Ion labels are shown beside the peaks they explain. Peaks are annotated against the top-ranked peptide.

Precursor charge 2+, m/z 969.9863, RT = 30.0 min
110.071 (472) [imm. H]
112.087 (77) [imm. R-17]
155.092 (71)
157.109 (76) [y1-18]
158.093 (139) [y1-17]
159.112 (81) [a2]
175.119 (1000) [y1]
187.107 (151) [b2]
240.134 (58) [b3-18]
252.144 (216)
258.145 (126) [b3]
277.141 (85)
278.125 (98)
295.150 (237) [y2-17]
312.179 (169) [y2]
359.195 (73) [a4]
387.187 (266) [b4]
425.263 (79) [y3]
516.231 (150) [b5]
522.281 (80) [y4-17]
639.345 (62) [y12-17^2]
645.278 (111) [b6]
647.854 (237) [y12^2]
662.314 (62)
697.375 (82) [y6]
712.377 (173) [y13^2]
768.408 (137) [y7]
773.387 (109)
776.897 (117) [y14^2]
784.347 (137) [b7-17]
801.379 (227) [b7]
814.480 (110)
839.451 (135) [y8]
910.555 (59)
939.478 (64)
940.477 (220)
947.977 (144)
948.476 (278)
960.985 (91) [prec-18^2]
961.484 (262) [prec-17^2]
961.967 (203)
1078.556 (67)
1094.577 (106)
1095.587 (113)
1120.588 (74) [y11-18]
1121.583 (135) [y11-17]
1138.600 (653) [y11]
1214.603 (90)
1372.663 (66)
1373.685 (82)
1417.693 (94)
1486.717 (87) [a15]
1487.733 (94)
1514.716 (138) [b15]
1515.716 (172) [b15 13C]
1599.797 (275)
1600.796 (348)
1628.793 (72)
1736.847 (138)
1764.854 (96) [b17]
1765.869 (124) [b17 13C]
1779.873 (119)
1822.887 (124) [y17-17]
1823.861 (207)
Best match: [+28.0313]-ASAEEERPTTAAGTNLHR 0.90
Calculated mass: 1937.9555 Da
Error: +1.3 ppm
Bond coverage: 12 of 17
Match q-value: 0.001
Source protein: Glypican-2 (Gpc2, Q8BKV1)
Residues: 372-389
Protein's organism: Mus musculus
Precursor neutral mass: 1937.958 Da

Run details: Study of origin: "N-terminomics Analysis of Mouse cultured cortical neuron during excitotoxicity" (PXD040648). Species: Mus musculus. RIPA lysates, acetone precipitation, reduction/alkylation, light/heavy formaldehyde dimethylation, 1:1 mixing, trypsin digestion, polyglycerol-aldehyde negative selection of N-terminal peptides (TAILS), SDB-RPS desalting, fractionation, LC-MS/MS on LTQ-Orbitrap. Sample conditions: strain: C57BL/6; material: primary cortical neurons (embryonic, 7 days in vitro); medium: neurobasal medium with B27; extract: N-terminal peptide enrichment (TAILS); fraction: fraction 2. Digest: trypsin. Acquisition: HCD on LTQ Orbitrap.